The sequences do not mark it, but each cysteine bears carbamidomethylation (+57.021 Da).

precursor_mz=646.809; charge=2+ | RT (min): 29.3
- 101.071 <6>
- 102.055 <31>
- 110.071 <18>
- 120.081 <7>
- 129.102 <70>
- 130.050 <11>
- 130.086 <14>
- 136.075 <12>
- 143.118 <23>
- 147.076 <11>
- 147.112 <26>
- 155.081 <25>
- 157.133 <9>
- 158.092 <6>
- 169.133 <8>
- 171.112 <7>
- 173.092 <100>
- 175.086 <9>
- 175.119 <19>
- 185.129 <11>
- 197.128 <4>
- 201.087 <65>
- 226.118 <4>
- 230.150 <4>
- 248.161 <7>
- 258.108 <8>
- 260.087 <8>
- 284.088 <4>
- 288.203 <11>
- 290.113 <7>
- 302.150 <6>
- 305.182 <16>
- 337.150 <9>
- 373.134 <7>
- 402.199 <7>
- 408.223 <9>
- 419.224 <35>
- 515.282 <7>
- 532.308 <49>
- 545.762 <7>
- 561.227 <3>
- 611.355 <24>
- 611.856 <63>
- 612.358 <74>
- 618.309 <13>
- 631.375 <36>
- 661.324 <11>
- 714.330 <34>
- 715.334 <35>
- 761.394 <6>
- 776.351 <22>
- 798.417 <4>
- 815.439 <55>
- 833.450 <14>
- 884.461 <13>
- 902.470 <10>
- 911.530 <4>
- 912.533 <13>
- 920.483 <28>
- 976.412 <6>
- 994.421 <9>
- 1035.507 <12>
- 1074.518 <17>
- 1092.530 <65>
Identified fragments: y(1) (147.11); y(2) (248.16); y(3) (305.18); y(4) (419.22); y(5) (532.31); y(6) (631.38); y(7) (833.45); y(8) (920.48); y(9) (1035.51); y(10) (1092.53); b(2) (201.09); b(3) (258.11); b(4) (373.13); y(1)-H2O (129.10); y(1)-NH3 (130.09); y(2)-H2O (230.15); y(4)-NH3 (402.20); y(5)-NH3 (515.28); y(7)-H2O (815.44); y(7)-H2O++ (408.22); y(8)-H2O (902.47); y(10)-H2O (1074.52); a(2) (173.09); int(GDS) (260.09); int(SW(ox)) (290.11); int(W(ox)V) (302.15); E immonium (102.06)
Possible identities:
  AEGDSW(ox)VLNGTK, very likely, 90%
Intensity explained: 56%
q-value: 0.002
Protein match: Short-chain specific acyl-CoA dehydrogenase, mitochondrial (ACADS, P16219)
Protein's organism: Homo sapiens
Precursor neutral mass: 1291.603 Da

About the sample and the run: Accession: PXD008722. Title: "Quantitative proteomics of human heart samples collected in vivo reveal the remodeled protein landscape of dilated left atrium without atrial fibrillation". Sample origin: Homo sapiens. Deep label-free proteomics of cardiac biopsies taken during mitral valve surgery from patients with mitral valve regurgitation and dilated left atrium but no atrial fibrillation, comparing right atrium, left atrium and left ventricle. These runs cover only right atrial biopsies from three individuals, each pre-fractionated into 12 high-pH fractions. Conditions of this sample: material: right atrium biopsy; clinical group: mitral valve regurgitation; fraction: 1. Peptides were produced with trypsin as the protease. Note that the data were acquired on Q Exactive with HCD fragmentation.